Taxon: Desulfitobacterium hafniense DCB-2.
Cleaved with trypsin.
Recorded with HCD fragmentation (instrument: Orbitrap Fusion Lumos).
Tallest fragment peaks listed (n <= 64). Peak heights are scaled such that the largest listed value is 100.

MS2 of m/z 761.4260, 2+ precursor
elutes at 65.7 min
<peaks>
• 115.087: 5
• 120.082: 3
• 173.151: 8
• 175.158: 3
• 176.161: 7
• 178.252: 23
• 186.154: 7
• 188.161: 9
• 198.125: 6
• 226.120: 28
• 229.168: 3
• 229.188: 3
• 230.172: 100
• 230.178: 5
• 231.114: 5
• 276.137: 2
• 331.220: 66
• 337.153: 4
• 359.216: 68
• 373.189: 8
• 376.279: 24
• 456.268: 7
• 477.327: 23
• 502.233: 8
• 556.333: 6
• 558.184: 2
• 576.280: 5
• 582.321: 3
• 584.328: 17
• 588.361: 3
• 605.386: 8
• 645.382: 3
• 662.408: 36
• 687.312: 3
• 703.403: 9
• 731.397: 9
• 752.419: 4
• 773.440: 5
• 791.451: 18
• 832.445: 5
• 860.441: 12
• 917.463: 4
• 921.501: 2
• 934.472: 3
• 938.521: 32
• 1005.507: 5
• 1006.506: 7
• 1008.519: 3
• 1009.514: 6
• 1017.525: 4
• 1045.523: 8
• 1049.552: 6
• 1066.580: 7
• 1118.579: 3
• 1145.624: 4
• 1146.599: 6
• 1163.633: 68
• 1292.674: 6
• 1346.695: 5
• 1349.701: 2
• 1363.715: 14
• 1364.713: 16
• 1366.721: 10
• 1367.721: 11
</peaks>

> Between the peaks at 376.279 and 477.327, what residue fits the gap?
The match is threonine (T): gap 101.048, residue mass 101.048.

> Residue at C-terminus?
K = lysine.

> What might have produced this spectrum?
{"[TMT6plex]-EPQFEGQTK[TMT6plex]": "99%"}

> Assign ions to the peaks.
| m/z | ion |
|---|---|
| 376.279 | y1 |
| 477.327 | y2 |
| 605.386 | y3 |
| 662.408 | y4 |
| 791.451 | y5 |
| 938.521 | y6 |
| 1066.580 | y7 |
| 1163.633 | y8 |
| 582.321 | y8²⁺ |
| 359.216 | b1 |
| 456.268 | b2 |
| 584.328 | b3 |
| 731.397 | b4 |
| 860.441 | b5 |
| 917.463 | b6 |
| 1045.523 | b7 |
| 588.361 | y3-NH3 |
| 645.382 | y4-NH3 |
| 773.440 | y5-H2O |
| 921.501 | y6-NH3 |
| 1049.552 | y7-NH3 |
| 1145.624 | y8-H2O |
| 1146.599 | y8-NH3 |
| 331.220 | a1 |
| 556.333 | a3 |
| 703.403 | a4 |
| 832.445 | a5 |
| 1017.525 | a7 |
| 752.419 | precursor-H2O²⁺ |
| 198.125 | int. PQ-CO |
| 226.120 | int. PQ |
| 276.137 | int. QF |
| 373.189 | int. PQF |
| 502.233 | int. PQFE |
| 687.312 | int. PQFEGQ |
| 120.082 | imm F |
| 230.172 | whole tag |

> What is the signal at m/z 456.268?
That peak, m/z 456.268, is b2: the first 2 residues (EP), charge 1+.

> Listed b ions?
b1, b2, b3, b4, b5, b6 and b7.